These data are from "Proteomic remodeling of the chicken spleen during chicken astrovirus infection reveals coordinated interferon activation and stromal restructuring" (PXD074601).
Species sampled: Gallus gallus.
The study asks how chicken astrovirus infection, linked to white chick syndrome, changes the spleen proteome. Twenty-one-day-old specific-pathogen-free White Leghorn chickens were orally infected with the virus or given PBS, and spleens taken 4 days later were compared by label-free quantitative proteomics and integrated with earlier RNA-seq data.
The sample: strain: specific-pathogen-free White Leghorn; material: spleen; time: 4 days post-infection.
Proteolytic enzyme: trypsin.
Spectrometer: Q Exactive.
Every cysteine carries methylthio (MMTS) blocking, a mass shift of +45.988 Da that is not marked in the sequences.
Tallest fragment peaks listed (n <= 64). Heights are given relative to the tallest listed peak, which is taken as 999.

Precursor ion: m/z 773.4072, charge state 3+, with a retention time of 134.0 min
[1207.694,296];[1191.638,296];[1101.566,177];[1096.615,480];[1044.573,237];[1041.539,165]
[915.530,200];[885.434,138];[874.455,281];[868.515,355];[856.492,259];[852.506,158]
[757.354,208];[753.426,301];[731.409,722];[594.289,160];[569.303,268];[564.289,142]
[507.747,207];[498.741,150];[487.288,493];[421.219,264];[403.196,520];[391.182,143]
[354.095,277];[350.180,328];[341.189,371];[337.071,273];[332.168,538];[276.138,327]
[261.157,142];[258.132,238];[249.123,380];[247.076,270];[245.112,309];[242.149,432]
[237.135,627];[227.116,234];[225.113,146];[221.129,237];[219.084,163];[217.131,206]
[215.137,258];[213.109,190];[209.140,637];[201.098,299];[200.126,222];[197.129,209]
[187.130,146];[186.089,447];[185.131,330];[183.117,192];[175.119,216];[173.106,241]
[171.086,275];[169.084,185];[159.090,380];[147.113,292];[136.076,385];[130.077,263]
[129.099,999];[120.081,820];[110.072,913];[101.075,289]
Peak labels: 147.113 y1 +K, 487.288 y4 +PDK, 731.409 y6 +PF, 915.530 y8 +AL, 1044.573 y9 +E, 1191.638 y10 +F, 1041.539 y17 2+, 237.135 b2 +HV, 594.289 b5 +LED, 757.354 b6 +Y, 507.747 b8 2+ +KE, 564.289 b9 2+ +I, 498.741 b8-H2O 2+, 209.140 a2, 110.072 immonium H, 120.081 immonium F, 136.076 immonium Y
Candidate peptides: {"HVLEDYKEIFEALPFPDKK": 0.99}
PTMs: none; Intensity explained: 33%; Cleavages seen: 10 of 18; Source protein: Methyltransferase type 11 domain-containing protein (LOC424014, A0A8V0YKG3); Taxon: Gallus gallus; Order not shown by the fragments: H1-V2, L3-D5, K7-E8, A12-L13, P14-F15, P16-K18